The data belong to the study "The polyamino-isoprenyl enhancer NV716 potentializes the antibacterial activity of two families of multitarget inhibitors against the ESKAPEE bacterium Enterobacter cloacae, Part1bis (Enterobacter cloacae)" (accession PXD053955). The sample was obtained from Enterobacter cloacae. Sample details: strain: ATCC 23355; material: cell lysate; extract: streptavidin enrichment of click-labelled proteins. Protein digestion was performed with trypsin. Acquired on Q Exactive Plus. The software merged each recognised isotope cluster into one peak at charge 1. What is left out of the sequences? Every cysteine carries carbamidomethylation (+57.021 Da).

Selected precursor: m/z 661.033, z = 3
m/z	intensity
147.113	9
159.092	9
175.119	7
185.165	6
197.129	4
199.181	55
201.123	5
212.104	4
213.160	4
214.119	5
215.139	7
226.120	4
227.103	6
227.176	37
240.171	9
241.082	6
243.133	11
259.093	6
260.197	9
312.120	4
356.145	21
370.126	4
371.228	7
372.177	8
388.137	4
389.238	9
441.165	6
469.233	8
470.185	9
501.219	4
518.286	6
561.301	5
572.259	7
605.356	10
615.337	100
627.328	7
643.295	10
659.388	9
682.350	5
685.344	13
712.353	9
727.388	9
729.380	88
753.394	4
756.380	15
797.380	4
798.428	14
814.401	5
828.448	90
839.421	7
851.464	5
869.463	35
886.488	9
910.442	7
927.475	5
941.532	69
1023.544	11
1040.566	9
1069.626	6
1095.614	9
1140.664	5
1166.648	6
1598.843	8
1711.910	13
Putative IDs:
1. LLIEEEAAK(+43.01)LVNPEELK 90%
Modifications: carbamylation on K9 | Chemical formula: C88H149N21O30 | Calculated monoisotopic mass: 1980.0779 Da | Explained intensity: 76% | Bonds covered: 12 of 16 | Organism: Enterobacter cloacae | Precursor neutral mass: 1980.077 Da
Ions assigned: 147.113: y1, 185.165: internal-LV-CO, 199.181: a2, 212.104: internal-NP, 213.160: internal-LV, 214.119: internal-VN, 215.139: internal-IE-CO, 227.103: internal-PE, 227.176: b2, 241.082: internal-EE-H2O, 243.133: internal-IE, 259.093: internal-EE, 260.197: y2, 356.145: internal-PEE, 370.126: internal-EEE-H2O, 371.228: y3-H2O, 372.177: internal-IEE, 388.137: internal-EEE, 389.238: y3, 469.233: internal-PEEL, 501.219: internal-IEEE, 518.286: y4, 615.337: y5, 712.353: y6-NH3, 727.388: b6, 729.380: y6, 798.428: b7, 828.448: y7, 869.463: b8, 941.532: y8, 1023.544: b9-NH3, 1040.566: b9, 1095.614: y9-NH3, 1166.648: y10-NH3